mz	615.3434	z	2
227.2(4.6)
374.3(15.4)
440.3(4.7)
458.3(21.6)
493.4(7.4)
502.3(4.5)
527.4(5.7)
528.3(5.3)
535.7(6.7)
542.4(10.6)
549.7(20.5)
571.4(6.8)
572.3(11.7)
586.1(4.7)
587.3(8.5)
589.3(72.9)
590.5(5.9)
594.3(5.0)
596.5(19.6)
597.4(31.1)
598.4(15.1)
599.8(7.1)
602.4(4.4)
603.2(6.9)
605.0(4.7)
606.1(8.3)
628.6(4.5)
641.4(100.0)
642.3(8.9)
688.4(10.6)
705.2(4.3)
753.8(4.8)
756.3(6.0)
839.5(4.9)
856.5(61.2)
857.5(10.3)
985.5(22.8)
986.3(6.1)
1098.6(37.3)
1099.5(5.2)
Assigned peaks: {"y(5)": 589.3, "y(6) +V": 688.4, "y(8) +PA": 856.5, "b(3) +LLF": 374.3, "b(5) +PA": 542.4, "b(6) +V": 641.4, "b(7) +D": 756.3, "b(9) +DN": 985.5, "b(10) +L": 1098.6, "y(5)-H2O": 571.4, "y(5)-NH3": 572.3, "y(8)-NH3": 839.5, "prec-H2O 2+": 606.1, "y(5) iso1": 590.5, "b(6) iso1": 642.3, "y(8) iso1": 857.5, "b(9) iso1": 986.3}
Top hit: LLFPAVDDNLL - very high
Modifications: none; Formula: C58H92N12O17; Share of listed intensity explained: 66%; Bond coverage: 6 of 10; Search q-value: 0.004; Organism: Homo sapiens; Neutral mass: 1228.672 Da; Termini: one end was not made by the enzyme; Residues whose order the peaks leave open: L1-F3, P4-A5, D8-N9

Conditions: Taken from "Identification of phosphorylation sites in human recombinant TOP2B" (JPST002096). The origin of the sample is Homo sapiens. Recorded for this sample: strain: HEK293 (protein source); material: recombinant deubiquitinated TOP2B protein, gel band; treatment: none (ERK storage buffer); method: nano C18 LC-MS/MS, LTQ-Orbitrap Velos Pro, CID top-10. Protein digestion was performed with trypsin. MS2 fragmentation method: CID. The fragment scans are low resolution (about ±0.5 m/z).